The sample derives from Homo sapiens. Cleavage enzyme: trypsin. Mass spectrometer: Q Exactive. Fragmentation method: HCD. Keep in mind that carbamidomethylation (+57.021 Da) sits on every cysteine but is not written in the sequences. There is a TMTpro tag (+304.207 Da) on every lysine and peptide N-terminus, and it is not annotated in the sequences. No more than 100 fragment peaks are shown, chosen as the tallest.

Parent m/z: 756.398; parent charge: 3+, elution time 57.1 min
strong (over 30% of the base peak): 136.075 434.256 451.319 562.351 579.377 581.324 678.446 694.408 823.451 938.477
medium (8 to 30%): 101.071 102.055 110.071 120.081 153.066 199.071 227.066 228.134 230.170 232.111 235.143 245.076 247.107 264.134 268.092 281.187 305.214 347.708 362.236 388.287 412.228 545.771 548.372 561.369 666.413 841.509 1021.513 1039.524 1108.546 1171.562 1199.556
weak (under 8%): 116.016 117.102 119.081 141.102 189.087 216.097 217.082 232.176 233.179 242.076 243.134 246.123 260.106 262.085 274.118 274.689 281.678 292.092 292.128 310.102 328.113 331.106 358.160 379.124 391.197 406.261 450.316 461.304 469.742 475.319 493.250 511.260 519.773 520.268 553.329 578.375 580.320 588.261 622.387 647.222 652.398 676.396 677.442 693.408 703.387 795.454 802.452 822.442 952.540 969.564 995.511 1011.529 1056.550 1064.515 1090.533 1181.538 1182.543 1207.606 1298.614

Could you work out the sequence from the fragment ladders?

Precursor neutral mass is 2266.172 Da (m/z 756.398, charge state 3+).

From a start of water plus a proton (19.018), the y ions read from the C-terminal end:
y1 451.319: +432.301 = K(+304.21)
y2 579.377: +128.058 = Q
y3 678.446: +99.069 = V
y4 841.509: +163.063 = Y
y5 969.564: +128.055 = Q
Going from the last y ion to the whole peptide (MH+): 1297.62 = a gap, not read here

In the b series, reading runs from the N-terminus and begins at a proton (1.007):
b1 434.256: +433.249 = E with the terminal +304.21
b2 581.324: +147.068 = F
b3 694.408: +113.084 = L/I
b4 823.451: +129.043 = E
b5 938.477: +115.026 = D
b6 1039.524: +101.047 = T
b7 1199.556: +160.032 = C(+57.02)
b8 1298.614: +99.058 = V

EFLEDTCVQYVQK matches; calculated mass 2266.180 Da. The masses do not tell L from I, so that choice is not read from the ladders.

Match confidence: 0.99
Ions assigned: b2 = 581.324, b3 = 694.408, y2 = 579.377, y1 = 451.319, b4 = 823.451, b5 = 938.477, b1 = 434.256, y3 = 678.446, Y immonium = 136.075, y2-NH3 = 562.351, cleaved tag = 305.214, b6-H2O = 1021.513, Q immonium = 101.071, b7 = 1199.556, y4 = 841.509, E immonium = 102.055, b6 = 1039.524, VQ internal = 228.134, CV-CO internal = 232.111, ED internal = 245.076, y2-H2O = 561.369, ED-H2O internal = 227.066, a7 = 1171.562, a3 = 666.413, F immonium = 120.081, DT-H2O internal = 199.071, QY-CO internal = 264.134, y2-NH3++ = 281.678, a2 = 553.329, CV internal = 260.106, QY internal = 292.128, DT internal = 217.082, LE internal = 243.134, a1 = 406.261, DT-CO internal = 189.087, b8 = 1298.614, LED internal = 358.160, y5 = 969.564, VQY internal = 391.197, b3-H2O = 676.396, a4 = 795.454, b7-H2O 13C = 1182.543, b7-H2O = 1181.538, y5-NH3 = 952.540, TC internal = 262.085, a6 = 1011.529